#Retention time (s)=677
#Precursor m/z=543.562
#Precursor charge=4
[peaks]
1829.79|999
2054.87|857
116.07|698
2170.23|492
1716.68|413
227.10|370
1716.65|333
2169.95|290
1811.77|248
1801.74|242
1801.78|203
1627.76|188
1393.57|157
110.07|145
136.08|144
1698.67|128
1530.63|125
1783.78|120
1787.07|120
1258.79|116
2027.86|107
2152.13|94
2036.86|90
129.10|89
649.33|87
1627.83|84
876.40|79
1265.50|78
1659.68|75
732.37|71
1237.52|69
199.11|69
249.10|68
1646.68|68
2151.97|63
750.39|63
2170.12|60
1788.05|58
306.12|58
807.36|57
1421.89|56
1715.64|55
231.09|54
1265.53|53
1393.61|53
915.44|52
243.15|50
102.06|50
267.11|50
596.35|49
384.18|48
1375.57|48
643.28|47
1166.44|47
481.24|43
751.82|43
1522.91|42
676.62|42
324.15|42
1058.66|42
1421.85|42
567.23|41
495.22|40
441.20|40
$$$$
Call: APSQPPATYSLVNKVKNKKT 90%
PTMs: none
Formula: C97H163N27O29
Calculated mass: 2170.2110 Da
Matched intensity: 8%
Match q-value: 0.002
Protein match: SLP adapter and CSK-interacting membrane protein (SCIMP, Q6UWF3)
Position in protein: 99-118
Organism: Homo sapiens
Precursor neutral mass: 2170.219 Da
Peaks accounted for:
immonium Y: 136.08
b4: 384.18
b5: 481.24
b7: 649.33
b8-H2O: 732.37
b8: 750.39
y9: 1058.66
y11: 1258.79
y12: 1421.85
y13: 1522.91
y16: 1788.05

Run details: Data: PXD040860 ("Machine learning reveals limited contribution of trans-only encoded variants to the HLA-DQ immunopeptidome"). This sample is of Homo sapiens origin. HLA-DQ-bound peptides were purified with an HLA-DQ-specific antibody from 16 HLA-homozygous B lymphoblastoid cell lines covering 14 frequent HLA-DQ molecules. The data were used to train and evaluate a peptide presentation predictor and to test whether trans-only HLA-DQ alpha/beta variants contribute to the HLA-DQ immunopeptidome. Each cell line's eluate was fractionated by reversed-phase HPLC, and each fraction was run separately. HLA-DQ affinity purification with SPVL3 antibody from cell pellets, acid elution, offline C18 RP-HPLC fractionation at pH 2 (2-min fractions), with iRT peptides added; nanoLC C18 gradient, TripleTOF 5600, positive mode IDA with CID. Recorded for this sample: run type: fraction series; strain: IHW09100; material: HLA-homozygous B lymphoblastoid cells; medium: RPMI with 15% fetal bovine serum and sodium pyruvate; extract: HLA-DQ-bound peptides (SPVL3 antibody affinity eluate); fraction: RP-HPLC fraction 18. Protease digestion: not performed. Analysis was carried out on TripleTOF 5600.